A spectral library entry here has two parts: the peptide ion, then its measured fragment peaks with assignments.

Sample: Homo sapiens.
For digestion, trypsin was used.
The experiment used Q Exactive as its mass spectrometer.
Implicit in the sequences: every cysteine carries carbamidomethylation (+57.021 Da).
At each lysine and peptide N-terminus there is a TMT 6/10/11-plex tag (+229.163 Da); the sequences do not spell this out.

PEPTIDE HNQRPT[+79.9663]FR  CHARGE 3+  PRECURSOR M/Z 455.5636
	110.071 <618> H immonium
	112.087 <281> R-NH3 immonium
	113.070 <111>
	115.086 <236>
	116.070 <108>
	120.080 <172> F immonium
	134.076 <72>
	155.126 <123>
	156.123 <70>
	158.092 <171> y1-NH3
	170.120 <276>
	173.149 <145>
	175.119 <441> y1
	175.156 <131>
	179.092 <80>
	180.076 <65>
	182.083 <100>
	184.118 <85> b1^2
	186.152 <155>
	207.086 <68>
	230.170 <1000> whole tag
	231.112 <62>
	239.161 <134>
	248.180 <474>
	250.678 <62>
	285.490 <63>
	322.187 <136> y2
	339.233 <88> a1
	355.734 <69>
	367.228 <282> b1
	376.276 <366>
	383.220 <112> b4^2
	390.226 <65>
	390.728 <121>
	391.984 <154>
	395.730 <79>
	402.230 <68>
	404.724 <83>
	406.485 <175>
	416.195 <71>
	422.904 <478> p-H3PO4^3
	428.909 <352>
	433.218 <121>
	439.725 <64>
	473.265 <155> b6-H3PO4^2
	473.329 <151>
	477.322 <247>
	481.271 <154> b2
	484.264 <111>
	485.250 <63>
	502.277 <460> y4-H3PO4
	520.286 <61>
	532.800 <106>
	541.804 <77>
	555.289 <119>
	555.801 <125>
	556.796 <166>
	570.380 <88>
	609.332 <78> b3
	610.319 <102>
	626.363 <97>
	641.351 <76>
	883.448 <70>
	1263.927 <65>
Posterior probability: 99%

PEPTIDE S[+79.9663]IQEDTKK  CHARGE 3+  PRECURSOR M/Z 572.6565
	153.065 <52>
	158.129 <37>
	158.136 <40>
	159.132 <47>
	175.118 <39>
	175.156 <180>
	176.159 <275>
	187.144 <58>
	188.159 <190>
	230.170 <1000> whole tag
	248.180 <79>
	299.191 <201>
	317.202 <87>
	328.681 <51>
	341.689 <86>
	350.202 <161>
	358.228 <159>
	375.272 <41>
	376.275 <548> y1
	397.169 <49> b1
	412.275 <52> b2-H3PO4
	415.250 <40>
	417.793 <178> y3^2
	459.276 <122>
	486.323 <39>
	487.307 <167>
	504.333 <350>
	539.827 <40> y5^2
	539.995 <81> p-H3PO4^3
	545.999 <110>
	558.345 <55>
	569.326 <37>
	576.408 <50>
	587.333 <94>
	603.859 <57> y6^2
	617.417 <114>
	656.356 <203>
	676.454 <93>
	677.453 <153>
	687.386 <43>
	699.398 <75>
	703.917 <40>
	715.915 <78>
	718.466 <51>
	721.915 <49>
	722.418 <52>
	727.392 <102>
	730.429 <47>
	730.926 <147>
	739.433 <87>
	739.933 <225>
	784.401 <61> b5-H3PO4
	792.481 <43>
	796.414 <41>
	802.409 <91>
	814.422 <59>
	834.579 <40> y3
	883.448 <37>
	984.494 <40>
	1273.692 <58>
	1285.699 <55>
	1303.715 <84>
	1319.730 <38>
	1321.733 <86>
Posterior probability: 99%